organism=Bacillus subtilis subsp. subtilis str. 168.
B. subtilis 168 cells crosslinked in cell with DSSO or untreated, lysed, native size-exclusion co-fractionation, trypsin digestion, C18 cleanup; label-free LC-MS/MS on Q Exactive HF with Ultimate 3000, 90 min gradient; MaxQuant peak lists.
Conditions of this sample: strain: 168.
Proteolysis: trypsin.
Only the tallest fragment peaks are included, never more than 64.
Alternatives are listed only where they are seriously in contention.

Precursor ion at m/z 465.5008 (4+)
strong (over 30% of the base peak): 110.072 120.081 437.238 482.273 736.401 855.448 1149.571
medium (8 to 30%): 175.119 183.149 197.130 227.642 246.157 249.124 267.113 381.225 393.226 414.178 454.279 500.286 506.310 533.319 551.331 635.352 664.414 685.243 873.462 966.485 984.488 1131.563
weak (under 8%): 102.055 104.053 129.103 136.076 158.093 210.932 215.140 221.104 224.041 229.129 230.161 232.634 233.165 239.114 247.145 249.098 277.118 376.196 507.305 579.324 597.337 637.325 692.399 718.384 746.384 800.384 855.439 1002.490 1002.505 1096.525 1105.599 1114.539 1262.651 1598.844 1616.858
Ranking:
  EIRTPIFEHTELFAR (firm)
PTMs: none | Chemical formula: C85H131N23O24 | Error: +0.2 ppm | Intensity explained: 76% | Protein match: Histidine--tRNA ligase (hisS, O32039) | Position in protein: 38-52 | Organism: Bacillus subtilis | Observed mass: 1857.974 Da
Assignments: a1 = 102.055, imm. H = 110.072, imm. F = 120.081, y1-NH3 = 158.093, y1 = 175.119, a2 = 215.140, HT-H2O internal = 221.104, y2-NH3 = 229.129, HT internal = 239.114, y2 = 246.157, FE-CO internal = 249.124, FE internal = 277.118, y3-NH3 = 376.196, b3-H2O = 381.225, y3 = 393.226, FEH internal = 414.178, y7^2 = 437.238, b4-H2O = 482.273, b4 = 500.286, y4 = 506.310, b5-H2O = 579.324, b5 = 597.337, y5 = 635.352, y6-H2O = 718.384, y6 = 736.401, y7-H2O = 855.448, y7 = 873.462, y8-H2O = 984.488, y8 = 1002.505, y9-H2O = 1131.563, y9 = 1149.571, y10 = 1262.651, y13-H2O = 1598.844, y13 = 1616.858